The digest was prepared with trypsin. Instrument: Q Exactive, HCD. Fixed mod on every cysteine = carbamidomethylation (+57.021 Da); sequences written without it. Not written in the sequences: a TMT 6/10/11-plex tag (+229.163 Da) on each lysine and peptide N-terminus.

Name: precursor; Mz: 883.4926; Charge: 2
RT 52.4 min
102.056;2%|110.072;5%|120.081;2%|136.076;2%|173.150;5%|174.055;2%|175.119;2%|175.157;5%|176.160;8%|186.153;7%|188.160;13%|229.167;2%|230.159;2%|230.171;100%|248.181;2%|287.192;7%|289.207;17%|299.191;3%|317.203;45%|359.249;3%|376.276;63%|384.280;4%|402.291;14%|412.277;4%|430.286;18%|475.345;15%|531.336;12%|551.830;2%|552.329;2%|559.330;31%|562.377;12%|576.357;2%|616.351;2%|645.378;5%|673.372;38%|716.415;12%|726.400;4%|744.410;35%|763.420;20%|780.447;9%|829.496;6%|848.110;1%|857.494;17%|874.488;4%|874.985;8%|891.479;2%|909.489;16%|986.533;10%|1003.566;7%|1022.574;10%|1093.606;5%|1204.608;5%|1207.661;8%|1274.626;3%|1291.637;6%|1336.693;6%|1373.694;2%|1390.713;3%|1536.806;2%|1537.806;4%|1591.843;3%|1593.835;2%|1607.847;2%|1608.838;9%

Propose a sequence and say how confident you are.
* SLENAIEW[+31.9898]SVK, probability 90%

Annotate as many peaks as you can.
imm(E)	102.056
cleaved tag	230.171
a1	289.207
b1	317.203
y1-NH3	359.249
y1	376.276
a2	402.291
b2-H2O	412.277
b2	430.286
y2	475.345
a3	531.336
b3	559.330
y3	562.377
a4	645.378
b4	673.372
a5	716.415
b5-H2O	726.400
b5	744.410
y4-NH3	763.420
y4	780.447
a6	829.496
b6	857.494
parent-H2O^2	874.488
parent-NH3^2	874.985
y5-H2O	891.479
y5	909.489
b7	986.533
y6	1022.574
y7	1093.606
b8	1204.608
y8	1207.661
b9	1291.637
y9	1336.693
b10	1390.713

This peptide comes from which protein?
Protein phosphatase methylesterase 1 (Ppme1, Q8BVQ5), residues 207 to 217.